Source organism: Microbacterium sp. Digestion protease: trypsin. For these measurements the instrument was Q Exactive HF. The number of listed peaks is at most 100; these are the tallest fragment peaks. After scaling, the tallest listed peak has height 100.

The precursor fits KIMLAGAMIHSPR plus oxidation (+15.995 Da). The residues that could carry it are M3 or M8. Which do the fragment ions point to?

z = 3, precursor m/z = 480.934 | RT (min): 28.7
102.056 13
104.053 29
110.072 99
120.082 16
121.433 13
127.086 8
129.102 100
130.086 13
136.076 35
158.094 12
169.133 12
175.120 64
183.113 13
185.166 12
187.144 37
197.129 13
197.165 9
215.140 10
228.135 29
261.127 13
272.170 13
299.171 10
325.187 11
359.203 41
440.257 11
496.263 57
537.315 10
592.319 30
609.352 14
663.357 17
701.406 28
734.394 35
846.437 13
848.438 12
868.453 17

Site = M3; peptide = KIM(ox)LAGAMIHSPR. Modification at M3 explains b7 at 701.406 and y8 at 868.453; modification at M8 does not.

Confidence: near certain, 98%
Annotated peaks: 104.05 = imm M, 110.07 = imm H, 158.09 = y1-NH3, 175.12 = y1, 261.13 = IM(ox) internal, 272.17 = y2, 359.20 = y3, 496.26 = y4, 592.32 = y5-NH3, 609.35 = y5, 701.41 = b7, 868.45 = y8